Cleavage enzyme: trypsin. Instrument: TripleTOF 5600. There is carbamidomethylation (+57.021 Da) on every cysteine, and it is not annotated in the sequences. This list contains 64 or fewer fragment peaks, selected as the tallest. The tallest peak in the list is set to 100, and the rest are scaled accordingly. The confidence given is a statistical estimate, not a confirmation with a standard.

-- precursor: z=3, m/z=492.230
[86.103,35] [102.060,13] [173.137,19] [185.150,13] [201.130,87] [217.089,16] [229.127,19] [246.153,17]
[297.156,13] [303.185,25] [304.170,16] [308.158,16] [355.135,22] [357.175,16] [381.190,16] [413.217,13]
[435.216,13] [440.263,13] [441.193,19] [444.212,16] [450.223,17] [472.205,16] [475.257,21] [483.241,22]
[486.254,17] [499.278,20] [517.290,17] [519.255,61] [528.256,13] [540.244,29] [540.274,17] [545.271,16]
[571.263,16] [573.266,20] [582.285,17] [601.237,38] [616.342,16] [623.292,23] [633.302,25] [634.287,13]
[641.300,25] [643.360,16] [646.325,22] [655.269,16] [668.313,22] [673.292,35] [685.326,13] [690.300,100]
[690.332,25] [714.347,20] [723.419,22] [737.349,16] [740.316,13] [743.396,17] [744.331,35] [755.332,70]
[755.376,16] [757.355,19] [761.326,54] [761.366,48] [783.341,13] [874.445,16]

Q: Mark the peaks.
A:
y2: 303.19
y4: 519.26
y5: 633.30
y6: 690.33
y7: 761.37
y8: 874.45
b3: 357.18
b4: 472.21
b5: 601.24
b6: 714.35
y6-17: 673.29
y7-17: 744.33
a4: 444.21

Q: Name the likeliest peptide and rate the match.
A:
- DLQDELAGNSEQR, probability 99%

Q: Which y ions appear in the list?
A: y2, y4, y5, y6, y7 and y8.